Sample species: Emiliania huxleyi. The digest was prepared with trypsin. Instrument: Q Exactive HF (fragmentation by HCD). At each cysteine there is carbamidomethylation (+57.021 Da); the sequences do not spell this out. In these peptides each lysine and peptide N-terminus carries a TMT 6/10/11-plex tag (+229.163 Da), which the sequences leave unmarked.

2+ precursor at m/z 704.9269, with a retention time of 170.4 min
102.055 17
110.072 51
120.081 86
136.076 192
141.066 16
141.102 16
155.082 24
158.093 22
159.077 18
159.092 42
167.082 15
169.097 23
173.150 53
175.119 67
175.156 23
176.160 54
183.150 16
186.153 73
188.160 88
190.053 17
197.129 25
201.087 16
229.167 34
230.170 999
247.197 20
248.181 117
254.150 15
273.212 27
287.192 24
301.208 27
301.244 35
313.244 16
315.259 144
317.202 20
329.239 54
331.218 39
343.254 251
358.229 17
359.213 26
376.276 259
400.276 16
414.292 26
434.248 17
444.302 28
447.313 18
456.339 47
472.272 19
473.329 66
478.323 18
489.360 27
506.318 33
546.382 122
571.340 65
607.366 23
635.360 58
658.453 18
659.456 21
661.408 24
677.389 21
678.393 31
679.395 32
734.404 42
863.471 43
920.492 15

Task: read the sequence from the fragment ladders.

With a charge of 2+, the precursor at m/z 704.9269 amounts to 1407.839 Da as a neutral molecule.

Series: y; read from: C-terminus; start: water plus a proton (19.018):
y1 376.276: +357.258 = K(+229.16)
y2 489.360: +113.084 = L/I
y3 546.382: +57.022 = G
y4 661.408: +115.026 = D
Mass difference, last y ion to MH+: 747.44 = an unread stretch

b series, N-terminal residue first, counted from a proton (1.007):
b1 343.254: +342.247 = L/I with the terminal +229.16
b2 506.318: +163.064 = Y
b3 635.360: +129.042 = E
b5 863.471: +228.111 = a gap consistent with D + L/I, or E + V, or M + P
b6 920.492: +57.021 = G
Last b ion to whole peptide (MH+, less water): 470.34 = a gap consistent with K(+229.16) + L/I

Across the two ladders, b 635.360 to the complement of y 661.408: 113.09 = L/I

Record: peptide LYELDGLK, matched; mass 1407.838 Da, calculated. Telling L from I takes more than these masses.

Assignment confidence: confident, 99%
Matched peaks:
230.170,cleaved tag
376.276,y1
343.254,b1
136.076,immonium Y
315.259,a1
546.382,y3
635.360,b3
863.471,b5
506.318,b2
489.360,y2
661.408,y4
607.366,a3
478.323,a2
102.055,immonium E
920.492,b6